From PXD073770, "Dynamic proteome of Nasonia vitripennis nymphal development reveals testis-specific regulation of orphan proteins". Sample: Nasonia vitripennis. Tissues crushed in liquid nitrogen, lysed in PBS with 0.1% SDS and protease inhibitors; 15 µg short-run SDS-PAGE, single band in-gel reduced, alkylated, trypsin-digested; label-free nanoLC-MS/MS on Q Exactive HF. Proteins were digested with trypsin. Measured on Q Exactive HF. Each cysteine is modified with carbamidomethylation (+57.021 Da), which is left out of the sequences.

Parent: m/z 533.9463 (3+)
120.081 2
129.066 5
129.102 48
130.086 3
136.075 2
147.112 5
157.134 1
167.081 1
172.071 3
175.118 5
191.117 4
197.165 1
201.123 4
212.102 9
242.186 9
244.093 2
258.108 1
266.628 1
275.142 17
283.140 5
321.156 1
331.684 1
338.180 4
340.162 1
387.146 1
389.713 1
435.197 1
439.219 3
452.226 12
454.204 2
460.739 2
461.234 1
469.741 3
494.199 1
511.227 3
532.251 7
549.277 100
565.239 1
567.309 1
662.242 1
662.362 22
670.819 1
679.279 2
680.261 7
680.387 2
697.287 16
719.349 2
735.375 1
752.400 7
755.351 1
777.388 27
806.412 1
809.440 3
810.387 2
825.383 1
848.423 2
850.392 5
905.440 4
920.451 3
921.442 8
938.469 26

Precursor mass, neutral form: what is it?
With 1.00728 as the proton mass, (m/z − 1.00728) × 3 = 1598.817 Da.

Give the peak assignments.
175.118 → y1 +R
338.180 → y2 +Y
452.226 → y3 +N
549.277 → y4 +P
275.142 → y4(2+)
662.362 → y5 +L
331.684 → y5(2+)
777.388 → y6 +D
848.423 → y7 +A
905.440 → y8 +G
242.186 → b2 +LK
752.400 → b8
938.469 → b10 +AD
469.741 → b10(2+)
321.156 → y2-NH3
435.197 → y3-NH3
532.251 → y4-NH3
266.628 → y4-NH3(2+)
670.819 → y13-H2O(2+)
735.375 → b8-NH3
806.412 → b9-NH3
920.451 → b10-H2O
921.442 → b10-NH3
460.739 → b10-H2O(2+)
129.066 → internal-AG
172.071 → internal-GN
212.102 → internal-PN
244.093 → internal-GAD
283.140 → internal-PNA
340.162 → internal-PNAG
454.204 → internal-PNAGN
511.227 → internal-PNAGNG
136.075 → Imm-Y

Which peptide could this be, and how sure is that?
LKPNAGNGADLPNYR (confidence 0.95)

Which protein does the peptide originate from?
Nuclear migration protein nudC (100114153, A0A7M7IMM4), residues 165 to 179.

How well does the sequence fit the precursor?
The mass error is +0.4 ppm, as the calculated m/z is 533.9461.

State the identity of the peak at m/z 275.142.
The annotation at m/z 275.142 is y4(2+), which stands for the last 4 residues (PNYR), charge 2+.